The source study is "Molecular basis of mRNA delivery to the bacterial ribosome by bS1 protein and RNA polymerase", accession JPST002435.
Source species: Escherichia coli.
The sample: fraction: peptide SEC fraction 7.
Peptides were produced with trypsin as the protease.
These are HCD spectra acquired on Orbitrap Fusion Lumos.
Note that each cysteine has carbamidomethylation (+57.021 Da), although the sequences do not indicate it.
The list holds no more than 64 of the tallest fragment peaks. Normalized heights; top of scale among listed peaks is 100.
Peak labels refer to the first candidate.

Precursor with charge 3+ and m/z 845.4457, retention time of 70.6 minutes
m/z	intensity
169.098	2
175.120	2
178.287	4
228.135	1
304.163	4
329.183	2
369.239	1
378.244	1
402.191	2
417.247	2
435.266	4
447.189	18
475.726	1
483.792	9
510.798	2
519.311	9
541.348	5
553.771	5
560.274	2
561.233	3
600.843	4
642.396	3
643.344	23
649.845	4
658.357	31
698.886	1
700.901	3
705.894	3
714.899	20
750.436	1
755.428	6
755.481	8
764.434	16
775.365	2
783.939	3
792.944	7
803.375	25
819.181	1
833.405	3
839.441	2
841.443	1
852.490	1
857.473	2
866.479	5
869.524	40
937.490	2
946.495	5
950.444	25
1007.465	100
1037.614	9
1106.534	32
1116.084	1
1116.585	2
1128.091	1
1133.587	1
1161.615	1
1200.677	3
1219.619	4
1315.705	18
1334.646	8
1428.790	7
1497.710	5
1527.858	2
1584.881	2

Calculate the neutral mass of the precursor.
2533.315 Da [(m/z − 1.00728) × 3].

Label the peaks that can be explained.
169.098 is int PA | 175.120 is y1 | 228.135 is int LN | 304.163 is y2 | 329.183 is int TLN | 369.239 is b7-H2O 2+ | 378.244 is b7 2+ | 402.191 is y6 2+ | 417.247 is y3 | 435.266 is b8 2+ | 447.189 is int PAYD | 475.726 is y7 2+ | 483.792 is b9 2+ | 510.798 is b10-NH3 2+ | 519.311 is b10 2+ | 541.348 is b5 | 553.771 is y9 2+ | 560.274 is int PAYDL | 600.843 is b11 2+ | 642.396 is b6 | 643.344 is y5 | 649.845 is b12-NH3 2+ | 658.357 is b12 2+ | 705.894 is b13-H2O 2+ | 714.899 is b13 2+ | 755.428 is b14-H2O 2+ | 755.481 is b7 | 764.434 is b14 2+ | 783.939 is b15-H2O 2+ | 792.944 is b15 2+ | 803.375 is y6 | 833.405 is y14 2+ | 839.441 is p-H2O 3+ | 852.490 is b8-NH3 | 857.473 is b16-H2O 2+ | 866.479 is b16 2+ | 869.524 is b8 | 937.490 is b17-H2O 2+ | 946.495 is b17 2+ | 950.444 is y7 | 1007.465 is y8 | 1037.614 is b10 | 1106.534 is y9 | 1116.084 is b20 2+ | 1116.585 is b20 2+ 13C | 1200.677 is b11 | 1219.619 is y10 | 1315.705 is b12 | 1334.646 is y11 | 1428.790 is b13 | 1497.710 is y12 | 1527.858 is b14 | 1584.881 is b15

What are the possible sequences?
RVATITLNPAYDLVGFCPEIER, confident

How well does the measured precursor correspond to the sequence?
A theoretical m/z of 845.4406 puts the error at +6.1 ppm.